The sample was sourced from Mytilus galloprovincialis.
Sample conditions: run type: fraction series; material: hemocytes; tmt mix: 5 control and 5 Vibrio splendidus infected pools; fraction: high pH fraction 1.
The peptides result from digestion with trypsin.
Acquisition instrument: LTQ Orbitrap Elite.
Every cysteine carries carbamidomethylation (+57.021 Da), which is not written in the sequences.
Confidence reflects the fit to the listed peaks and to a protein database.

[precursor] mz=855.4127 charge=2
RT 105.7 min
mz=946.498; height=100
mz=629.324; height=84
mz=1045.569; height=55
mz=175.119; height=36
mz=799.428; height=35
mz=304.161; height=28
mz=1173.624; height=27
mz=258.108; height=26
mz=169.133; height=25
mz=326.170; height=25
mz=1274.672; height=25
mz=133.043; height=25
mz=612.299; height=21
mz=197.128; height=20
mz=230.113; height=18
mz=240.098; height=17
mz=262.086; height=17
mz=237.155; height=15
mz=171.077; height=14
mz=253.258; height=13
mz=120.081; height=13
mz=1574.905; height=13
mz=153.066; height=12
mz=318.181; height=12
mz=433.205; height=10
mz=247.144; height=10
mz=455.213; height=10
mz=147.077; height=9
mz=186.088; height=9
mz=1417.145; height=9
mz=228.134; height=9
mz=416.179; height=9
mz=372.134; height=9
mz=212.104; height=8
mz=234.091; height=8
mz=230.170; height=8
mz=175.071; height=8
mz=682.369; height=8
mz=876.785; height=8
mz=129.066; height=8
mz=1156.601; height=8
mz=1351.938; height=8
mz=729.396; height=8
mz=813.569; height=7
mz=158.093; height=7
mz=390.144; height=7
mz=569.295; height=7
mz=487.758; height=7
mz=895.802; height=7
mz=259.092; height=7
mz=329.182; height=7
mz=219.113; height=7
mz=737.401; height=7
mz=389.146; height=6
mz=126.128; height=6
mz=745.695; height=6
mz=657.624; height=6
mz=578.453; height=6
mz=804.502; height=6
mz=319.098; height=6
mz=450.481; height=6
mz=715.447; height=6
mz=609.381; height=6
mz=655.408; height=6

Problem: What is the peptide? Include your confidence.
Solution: {"SSTCTQVFAVPVEER": "secure"}

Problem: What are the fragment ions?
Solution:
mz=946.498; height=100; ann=y8
mz=629.324; height=84; ann=y5
mz=1045.569; height=55; ann=y9
mz=175.119; height=36; ann=y1
mz=799.428; height=35; ann=y7
mz=304.161; height=28; ann=y2
mz=1173.624; height=27; ann=y10
mz=258.108; height=26; ann=b3-H2O
mz=169.133; height=25; ann=internal-VP-CO
mz=326.170; height=25; ann=internal-PVE
mz=1274.672; height=25; ann=y11
mz=133.043; height=25; ann=imm C(cam)
mz=612.299; height=21; ann=y5-NH3
mz=197.128; height=20; ann=internal-VP
mz=230.113; height=18; ann=internal-TQ
mz=240.098; height=17; ann=none
mz=262.086; height=17; ann=internal-TC
mz=237.155; height=15; ann=none
mz=171.077; height=14; ann=none
mz=253.258; height=13; ann=none
mz=120.081; height=13; ann=imm F
mz=1574.905; height=13; ann=none
mz=153.066; height=12; ann=none
mz=318.181; height=12; ann=internal-VFA
mz=433.205; height=10; ann=y3
mz=247.144; height=10; ann=internal-VF
mz=455.213; height=10; ann=internal-PVEE
mz=147.077; height=9; ann=a2
mz=186.088; height=9; ann=none
mz=1417.145; height=9; ann=none
mz=228.134; height=9; ann=internal-QV
mz=416.179; height=9; ann=y3-NH3
mz=372.134; height=9; ann=internal-CTQ-H2O
mz=212.104; height=8; ann=internal-TQ-H2O
mz=234.091; height=8; ann=internal-TC-CO
mz=230.170; height=8; ann=none
mz=175.071; height=8; ann=b2
mz=682.369; height=8; ann=none
mz=876.785; height=8; ann=none
mz=129.066; height=8; ann=none
mz=1156.601; height=8; ann=y10-NH3
mz=1351.938; height=8; ann=none
mz=729.396; height=8; ann=none
mz=813.569; height=7; ann=none
mz=158.093; height=7; ann=y1-NH3
mz=390.144; height=7; ann=internal-CTQ
mz=569.295; height=7; ann=none
mz=487.758; height=7; ann=none
mz=895.802; height=7; ann=none
mz=259.092; height=7; ann=internal-EE
mz=329.182; height=7; ann=internal-TQV
mz=219.113; height=7; ann=internal-FA
mz=737.401; height=7; ann=none
mz=389.146; height=6; ann=none
mz=126.128; height=6; ann=none
mz=745.695; height=6; ann=none
mz=657.624; height=6; ann=none
mz=578.453; height=6; ann=none
mz=804.502; height=6; ann=none
mz=319.098; height=6; ann=none
mz=450.481; height=6; ann=none
mz=715.447; height=6; ann=none
mz=609.381; height=6; ann=none
mz=655.408; height=6; ann=none